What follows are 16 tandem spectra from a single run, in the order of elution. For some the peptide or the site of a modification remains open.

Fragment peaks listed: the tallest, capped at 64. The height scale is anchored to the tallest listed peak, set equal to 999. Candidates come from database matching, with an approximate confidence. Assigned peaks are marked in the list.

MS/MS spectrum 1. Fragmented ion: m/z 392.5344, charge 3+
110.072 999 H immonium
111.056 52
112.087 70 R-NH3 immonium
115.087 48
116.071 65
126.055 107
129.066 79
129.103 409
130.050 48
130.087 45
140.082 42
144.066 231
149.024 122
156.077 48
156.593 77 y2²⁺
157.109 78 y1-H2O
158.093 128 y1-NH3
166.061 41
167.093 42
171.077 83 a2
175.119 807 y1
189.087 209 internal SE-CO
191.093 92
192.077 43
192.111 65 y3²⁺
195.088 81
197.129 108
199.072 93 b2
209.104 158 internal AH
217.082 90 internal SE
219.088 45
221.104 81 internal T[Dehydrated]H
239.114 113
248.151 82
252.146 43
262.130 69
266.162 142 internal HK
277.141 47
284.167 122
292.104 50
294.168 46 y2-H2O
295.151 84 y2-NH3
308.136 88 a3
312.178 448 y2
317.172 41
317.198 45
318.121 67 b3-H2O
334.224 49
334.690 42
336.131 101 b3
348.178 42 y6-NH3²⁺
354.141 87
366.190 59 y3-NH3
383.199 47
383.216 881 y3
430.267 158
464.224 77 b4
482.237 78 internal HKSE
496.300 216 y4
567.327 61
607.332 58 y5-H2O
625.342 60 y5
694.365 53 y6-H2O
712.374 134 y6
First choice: DT[Dehydrated]HKSEIAHR
Reliability: 45%
Alternative assignments: D[Dehydrated]THKSEIAHR (35%)

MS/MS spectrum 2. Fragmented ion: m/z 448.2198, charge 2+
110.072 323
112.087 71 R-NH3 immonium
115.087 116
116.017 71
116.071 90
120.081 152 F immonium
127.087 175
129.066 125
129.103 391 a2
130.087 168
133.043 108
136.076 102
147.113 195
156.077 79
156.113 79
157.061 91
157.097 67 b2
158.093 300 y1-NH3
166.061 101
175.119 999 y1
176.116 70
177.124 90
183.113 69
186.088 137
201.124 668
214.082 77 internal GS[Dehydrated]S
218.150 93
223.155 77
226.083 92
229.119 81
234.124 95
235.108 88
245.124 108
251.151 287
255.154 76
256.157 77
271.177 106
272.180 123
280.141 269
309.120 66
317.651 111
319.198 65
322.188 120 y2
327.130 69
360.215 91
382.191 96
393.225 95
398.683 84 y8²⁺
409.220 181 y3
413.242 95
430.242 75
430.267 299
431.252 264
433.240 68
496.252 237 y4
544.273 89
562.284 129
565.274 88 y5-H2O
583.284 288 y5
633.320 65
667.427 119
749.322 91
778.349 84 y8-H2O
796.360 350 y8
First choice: VGS[Dehydrated]SSSSFR
Reliability: 40%
Alternative assignments: VGSS[Dehydrated]SSSFR (40%); VGSSS[Dehydrated]SSFR (5%)
Protein match: Keratin, type II cytoskeletal 8 (Krt8, P11679); Taxon: Mus musculus

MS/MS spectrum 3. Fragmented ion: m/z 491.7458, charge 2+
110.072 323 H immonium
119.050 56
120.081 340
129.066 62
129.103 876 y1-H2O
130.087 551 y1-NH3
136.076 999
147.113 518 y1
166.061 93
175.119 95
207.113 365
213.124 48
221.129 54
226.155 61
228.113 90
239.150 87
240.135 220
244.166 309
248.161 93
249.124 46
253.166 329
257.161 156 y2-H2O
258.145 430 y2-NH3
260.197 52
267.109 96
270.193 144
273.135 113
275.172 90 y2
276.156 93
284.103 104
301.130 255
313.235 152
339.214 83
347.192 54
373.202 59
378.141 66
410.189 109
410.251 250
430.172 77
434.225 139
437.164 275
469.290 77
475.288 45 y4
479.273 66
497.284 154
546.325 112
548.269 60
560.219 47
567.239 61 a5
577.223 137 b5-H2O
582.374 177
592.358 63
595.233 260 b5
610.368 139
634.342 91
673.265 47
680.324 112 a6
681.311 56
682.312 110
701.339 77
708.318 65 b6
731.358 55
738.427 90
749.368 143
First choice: C[Pyro-carbamidomethyl]HLNSIQK
Reliability: 60%

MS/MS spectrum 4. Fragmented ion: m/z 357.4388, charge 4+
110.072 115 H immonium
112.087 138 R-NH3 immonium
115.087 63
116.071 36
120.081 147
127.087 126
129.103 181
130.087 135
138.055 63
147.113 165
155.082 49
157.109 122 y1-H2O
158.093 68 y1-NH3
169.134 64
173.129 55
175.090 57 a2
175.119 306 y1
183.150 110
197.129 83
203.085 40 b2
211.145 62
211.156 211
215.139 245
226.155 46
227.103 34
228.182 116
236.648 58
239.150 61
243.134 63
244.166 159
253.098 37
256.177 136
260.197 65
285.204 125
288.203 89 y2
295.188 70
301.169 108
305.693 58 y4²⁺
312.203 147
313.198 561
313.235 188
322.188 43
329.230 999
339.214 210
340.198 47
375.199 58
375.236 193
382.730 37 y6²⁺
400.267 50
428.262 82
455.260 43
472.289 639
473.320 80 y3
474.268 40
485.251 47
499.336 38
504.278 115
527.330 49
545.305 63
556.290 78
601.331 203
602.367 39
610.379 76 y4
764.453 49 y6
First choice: AMAM[Oxidation]ELGPHK[Carbamidomethyl]IR
Reliability: 35%

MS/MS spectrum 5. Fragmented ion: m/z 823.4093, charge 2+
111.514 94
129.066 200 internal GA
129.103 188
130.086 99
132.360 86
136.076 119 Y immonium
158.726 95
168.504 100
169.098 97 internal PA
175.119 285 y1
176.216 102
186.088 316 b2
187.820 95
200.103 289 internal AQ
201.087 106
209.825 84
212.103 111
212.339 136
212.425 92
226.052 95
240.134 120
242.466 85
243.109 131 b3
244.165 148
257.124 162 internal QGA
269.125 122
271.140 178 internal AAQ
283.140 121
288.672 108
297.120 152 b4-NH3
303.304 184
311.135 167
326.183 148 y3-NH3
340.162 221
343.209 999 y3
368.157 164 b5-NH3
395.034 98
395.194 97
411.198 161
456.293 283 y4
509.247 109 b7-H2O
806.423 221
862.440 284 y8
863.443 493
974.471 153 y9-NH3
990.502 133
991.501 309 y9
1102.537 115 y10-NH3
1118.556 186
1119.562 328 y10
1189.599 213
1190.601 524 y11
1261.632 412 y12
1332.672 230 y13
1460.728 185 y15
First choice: GQGAAAAQQ[Deamidated]GGYEIPAR
Reliability: 15%
Alternative assignments: GQGAAAAQ[Deamidated]QGGYEIPAR (10%)

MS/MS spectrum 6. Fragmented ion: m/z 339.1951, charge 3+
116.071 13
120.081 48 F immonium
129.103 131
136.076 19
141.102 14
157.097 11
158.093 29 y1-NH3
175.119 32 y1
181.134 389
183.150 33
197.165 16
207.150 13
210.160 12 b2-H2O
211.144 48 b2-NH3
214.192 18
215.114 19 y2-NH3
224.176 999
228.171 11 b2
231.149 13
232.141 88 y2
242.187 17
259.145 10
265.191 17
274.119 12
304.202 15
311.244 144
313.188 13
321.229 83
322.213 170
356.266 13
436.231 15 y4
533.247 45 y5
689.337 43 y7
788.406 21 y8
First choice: VKVGVN[Ammonia-loss]GFGR
Reliability: 75%

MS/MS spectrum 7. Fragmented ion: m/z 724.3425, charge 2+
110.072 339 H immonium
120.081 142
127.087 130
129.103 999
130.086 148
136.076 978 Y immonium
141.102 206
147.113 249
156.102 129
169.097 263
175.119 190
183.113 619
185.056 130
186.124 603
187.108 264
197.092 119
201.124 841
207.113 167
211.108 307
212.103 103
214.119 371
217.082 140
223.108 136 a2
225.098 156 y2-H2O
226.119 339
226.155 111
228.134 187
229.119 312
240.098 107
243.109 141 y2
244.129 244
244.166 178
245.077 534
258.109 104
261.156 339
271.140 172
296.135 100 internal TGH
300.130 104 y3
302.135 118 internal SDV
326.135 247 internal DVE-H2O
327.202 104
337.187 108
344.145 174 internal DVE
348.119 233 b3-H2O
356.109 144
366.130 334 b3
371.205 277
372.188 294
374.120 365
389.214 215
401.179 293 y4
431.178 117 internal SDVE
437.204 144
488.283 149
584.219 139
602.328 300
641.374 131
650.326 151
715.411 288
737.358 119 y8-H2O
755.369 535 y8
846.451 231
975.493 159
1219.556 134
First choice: YSDVEVPASVTGHS
Reliability: 90%
Share of listed intensity explained: 25%; Backbone bonds with an ion: 5 of 13; Protein match: Alpha-adducin (Add1, Q9QYC0); Taxon: Mus musculus

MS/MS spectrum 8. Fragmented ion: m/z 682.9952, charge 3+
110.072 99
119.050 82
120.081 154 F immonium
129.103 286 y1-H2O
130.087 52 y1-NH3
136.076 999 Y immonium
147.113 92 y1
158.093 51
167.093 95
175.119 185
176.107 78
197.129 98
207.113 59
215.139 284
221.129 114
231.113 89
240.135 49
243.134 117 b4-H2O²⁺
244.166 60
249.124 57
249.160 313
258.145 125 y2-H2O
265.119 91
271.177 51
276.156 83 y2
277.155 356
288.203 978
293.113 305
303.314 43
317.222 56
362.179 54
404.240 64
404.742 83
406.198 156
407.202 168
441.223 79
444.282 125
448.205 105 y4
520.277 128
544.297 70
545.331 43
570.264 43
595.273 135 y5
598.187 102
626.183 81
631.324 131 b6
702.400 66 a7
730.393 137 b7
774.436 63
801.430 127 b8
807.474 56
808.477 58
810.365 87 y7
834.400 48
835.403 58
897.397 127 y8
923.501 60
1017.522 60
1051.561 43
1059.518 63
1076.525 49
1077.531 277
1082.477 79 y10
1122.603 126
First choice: KC[Carbamidomethyl]TIAGVAYGQSSQFGDEK as its M+1 isotope
Reliability: 99%
Share of listed intensity explained: 34%; Backbone bonds with an ion: 10 of 18

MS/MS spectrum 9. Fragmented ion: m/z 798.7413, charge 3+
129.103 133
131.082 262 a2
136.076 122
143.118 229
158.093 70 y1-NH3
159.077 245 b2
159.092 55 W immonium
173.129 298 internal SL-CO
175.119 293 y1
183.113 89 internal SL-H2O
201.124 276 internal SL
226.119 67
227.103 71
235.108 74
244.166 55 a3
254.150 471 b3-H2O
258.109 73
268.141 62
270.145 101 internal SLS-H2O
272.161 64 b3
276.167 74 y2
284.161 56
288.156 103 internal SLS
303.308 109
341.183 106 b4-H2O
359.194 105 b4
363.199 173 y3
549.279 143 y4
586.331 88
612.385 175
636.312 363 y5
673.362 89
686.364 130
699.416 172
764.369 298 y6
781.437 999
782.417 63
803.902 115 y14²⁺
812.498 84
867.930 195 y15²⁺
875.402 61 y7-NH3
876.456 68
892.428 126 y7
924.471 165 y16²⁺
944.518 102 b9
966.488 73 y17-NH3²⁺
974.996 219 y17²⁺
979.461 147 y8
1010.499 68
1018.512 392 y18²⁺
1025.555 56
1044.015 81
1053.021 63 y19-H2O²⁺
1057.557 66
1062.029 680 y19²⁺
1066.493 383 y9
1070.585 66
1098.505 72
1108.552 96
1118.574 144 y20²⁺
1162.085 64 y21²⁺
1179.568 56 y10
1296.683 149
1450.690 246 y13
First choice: ASLSSTLQRPSSLSSQQSWSTR
Reliability: 99%
Share of listed intensity explained: 66%; Backbone bonds with an ion: 19 of 21; Protein match: LIM domain only 7 (Lmo7, A0AAQ4VMW3); Taxon: Mus musculus

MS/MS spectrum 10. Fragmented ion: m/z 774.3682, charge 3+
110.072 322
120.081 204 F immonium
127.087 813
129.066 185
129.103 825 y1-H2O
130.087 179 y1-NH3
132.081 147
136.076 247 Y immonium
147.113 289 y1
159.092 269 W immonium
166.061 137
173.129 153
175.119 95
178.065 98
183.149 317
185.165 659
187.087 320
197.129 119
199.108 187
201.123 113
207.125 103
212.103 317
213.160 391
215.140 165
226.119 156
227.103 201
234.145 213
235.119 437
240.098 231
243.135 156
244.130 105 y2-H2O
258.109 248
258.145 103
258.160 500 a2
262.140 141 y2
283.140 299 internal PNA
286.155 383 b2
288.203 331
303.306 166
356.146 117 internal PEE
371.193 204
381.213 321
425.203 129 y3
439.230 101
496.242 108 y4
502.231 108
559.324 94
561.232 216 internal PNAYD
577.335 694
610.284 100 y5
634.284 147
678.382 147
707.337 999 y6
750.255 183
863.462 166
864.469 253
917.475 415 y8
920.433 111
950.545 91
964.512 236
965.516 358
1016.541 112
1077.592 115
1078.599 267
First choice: VWFDKENPEEEPLPNAYDK as its M+1 isotope
Reliability: 90%
Share of listed intensity explained: 34%; Backbone bonds with an ion: 8 of 18; Protein match: Dynein axonemal heavy chain 5 (Dnah5, Q8VHE6); Taxon: Mus musculus

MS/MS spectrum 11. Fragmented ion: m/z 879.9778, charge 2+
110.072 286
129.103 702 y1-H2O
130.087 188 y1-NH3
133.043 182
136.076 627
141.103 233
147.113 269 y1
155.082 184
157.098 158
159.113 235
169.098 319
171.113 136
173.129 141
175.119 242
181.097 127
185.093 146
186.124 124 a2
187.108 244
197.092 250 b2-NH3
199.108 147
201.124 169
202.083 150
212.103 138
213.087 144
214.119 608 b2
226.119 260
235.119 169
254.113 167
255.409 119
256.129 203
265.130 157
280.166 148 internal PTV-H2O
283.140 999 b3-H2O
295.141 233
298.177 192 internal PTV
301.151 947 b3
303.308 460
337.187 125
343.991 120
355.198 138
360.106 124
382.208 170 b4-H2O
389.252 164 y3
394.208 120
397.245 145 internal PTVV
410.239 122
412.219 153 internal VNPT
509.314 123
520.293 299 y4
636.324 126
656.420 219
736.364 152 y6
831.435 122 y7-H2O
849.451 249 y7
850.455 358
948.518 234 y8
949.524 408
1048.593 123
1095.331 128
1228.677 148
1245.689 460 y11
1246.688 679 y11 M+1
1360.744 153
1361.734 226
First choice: VNSVNPTVVLTDMGK[Carbamidomethyl]K
Reliability: 70%

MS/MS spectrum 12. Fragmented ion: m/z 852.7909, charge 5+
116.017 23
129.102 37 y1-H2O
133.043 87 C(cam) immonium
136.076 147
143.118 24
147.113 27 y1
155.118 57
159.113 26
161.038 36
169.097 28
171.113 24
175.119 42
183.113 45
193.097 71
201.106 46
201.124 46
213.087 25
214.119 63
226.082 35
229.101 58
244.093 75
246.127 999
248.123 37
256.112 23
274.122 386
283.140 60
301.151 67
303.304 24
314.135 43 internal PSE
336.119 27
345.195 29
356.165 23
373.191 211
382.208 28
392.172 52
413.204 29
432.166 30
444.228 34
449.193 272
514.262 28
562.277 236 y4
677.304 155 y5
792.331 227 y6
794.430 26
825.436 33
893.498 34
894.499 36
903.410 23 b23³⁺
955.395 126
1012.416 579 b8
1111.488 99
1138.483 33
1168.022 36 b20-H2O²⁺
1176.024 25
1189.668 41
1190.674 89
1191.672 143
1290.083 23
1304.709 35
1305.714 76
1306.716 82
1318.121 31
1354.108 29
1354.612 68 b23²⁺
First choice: VLQNMEHC[Carbamidomethyl]QKKPENPSESDTEEPTIC[Carbamidomethyl]GPTQDDFHMK as its M+3 isotope
Reliability: 50%

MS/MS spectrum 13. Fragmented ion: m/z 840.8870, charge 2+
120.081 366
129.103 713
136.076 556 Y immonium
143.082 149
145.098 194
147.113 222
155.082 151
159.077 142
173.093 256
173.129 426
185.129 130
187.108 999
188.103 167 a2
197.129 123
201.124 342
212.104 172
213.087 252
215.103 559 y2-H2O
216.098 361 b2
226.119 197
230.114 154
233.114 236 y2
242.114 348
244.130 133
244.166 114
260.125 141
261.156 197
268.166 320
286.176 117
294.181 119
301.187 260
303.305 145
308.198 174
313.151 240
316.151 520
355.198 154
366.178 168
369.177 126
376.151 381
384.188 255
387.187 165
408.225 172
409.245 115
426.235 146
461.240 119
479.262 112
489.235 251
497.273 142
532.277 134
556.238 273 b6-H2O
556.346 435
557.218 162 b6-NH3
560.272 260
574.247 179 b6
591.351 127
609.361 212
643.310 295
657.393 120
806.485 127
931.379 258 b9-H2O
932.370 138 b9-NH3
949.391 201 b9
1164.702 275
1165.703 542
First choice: NTGTEAPDYLATVDVD
Reliability: 70%

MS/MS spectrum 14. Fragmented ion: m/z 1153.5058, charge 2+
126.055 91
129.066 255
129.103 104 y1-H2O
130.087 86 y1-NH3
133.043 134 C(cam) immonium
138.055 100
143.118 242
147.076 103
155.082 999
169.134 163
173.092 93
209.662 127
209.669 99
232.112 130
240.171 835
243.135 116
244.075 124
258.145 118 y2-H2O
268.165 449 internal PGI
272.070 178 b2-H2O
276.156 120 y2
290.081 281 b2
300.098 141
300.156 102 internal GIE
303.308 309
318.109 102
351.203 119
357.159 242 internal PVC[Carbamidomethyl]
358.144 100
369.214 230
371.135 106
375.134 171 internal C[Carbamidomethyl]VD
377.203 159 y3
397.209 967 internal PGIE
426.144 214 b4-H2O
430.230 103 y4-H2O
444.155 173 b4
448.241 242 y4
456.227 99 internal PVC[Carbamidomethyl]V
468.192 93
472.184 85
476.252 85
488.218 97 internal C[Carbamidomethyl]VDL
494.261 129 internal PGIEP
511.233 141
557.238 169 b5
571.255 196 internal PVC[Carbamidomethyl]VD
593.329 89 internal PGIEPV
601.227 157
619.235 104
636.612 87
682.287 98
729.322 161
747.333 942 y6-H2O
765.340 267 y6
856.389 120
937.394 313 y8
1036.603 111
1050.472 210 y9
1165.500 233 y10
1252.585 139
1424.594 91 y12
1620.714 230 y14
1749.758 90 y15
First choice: EC[Carbamidomethyl]PGIEPVC[Carbamidomethyl]VDLGDW[Oxidation]DATEK
Reliability: 75%

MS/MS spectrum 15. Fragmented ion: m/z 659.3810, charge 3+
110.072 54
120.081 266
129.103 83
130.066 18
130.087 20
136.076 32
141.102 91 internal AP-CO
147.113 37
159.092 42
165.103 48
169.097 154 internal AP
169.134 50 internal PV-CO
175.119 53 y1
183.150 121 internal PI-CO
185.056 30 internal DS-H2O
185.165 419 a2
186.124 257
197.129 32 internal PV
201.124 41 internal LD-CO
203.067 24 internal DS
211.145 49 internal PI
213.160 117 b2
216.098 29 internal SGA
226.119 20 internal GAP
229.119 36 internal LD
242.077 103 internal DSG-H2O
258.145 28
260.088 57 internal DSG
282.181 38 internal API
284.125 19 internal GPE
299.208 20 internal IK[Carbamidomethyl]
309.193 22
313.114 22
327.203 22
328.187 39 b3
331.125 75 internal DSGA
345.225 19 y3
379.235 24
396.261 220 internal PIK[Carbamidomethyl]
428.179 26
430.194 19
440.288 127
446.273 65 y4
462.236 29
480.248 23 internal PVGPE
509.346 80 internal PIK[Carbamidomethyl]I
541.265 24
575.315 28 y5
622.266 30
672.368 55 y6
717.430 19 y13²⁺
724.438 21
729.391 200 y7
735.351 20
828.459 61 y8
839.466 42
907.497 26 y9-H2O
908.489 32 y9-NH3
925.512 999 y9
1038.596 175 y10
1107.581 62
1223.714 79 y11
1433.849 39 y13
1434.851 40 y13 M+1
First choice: VLDSGAPIK[Carbamidomethyl]IPVGPETLGR
Reliability: 90%
Share of listed intensity explained: 73%; Backbone bonds with an ion: 13 of 18; Protein match: ATP synthase F(1) complex catalytic subunit beta, mitochondrial (Atp5f1b, P56480); Taxon: Mus musculus

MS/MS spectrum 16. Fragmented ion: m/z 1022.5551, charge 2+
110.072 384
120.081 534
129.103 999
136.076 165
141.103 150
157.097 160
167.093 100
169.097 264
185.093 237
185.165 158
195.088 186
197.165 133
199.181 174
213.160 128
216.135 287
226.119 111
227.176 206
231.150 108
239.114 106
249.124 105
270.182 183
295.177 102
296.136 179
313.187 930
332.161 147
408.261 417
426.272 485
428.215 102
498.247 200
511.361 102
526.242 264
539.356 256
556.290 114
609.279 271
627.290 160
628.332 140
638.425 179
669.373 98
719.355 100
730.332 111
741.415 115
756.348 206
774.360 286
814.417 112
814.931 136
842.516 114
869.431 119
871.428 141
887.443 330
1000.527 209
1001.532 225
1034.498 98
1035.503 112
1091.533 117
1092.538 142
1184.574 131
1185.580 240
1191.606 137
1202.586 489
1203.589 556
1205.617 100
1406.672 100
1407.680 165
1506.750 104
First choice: no peptide assigned

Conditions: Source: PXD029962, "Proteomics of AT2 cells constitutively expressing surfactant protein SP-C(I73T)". Sample from Mus musculus. The digesting enzyme was trypsin. Spectra were recorded on Q Exactive HF using HCD fragmentation.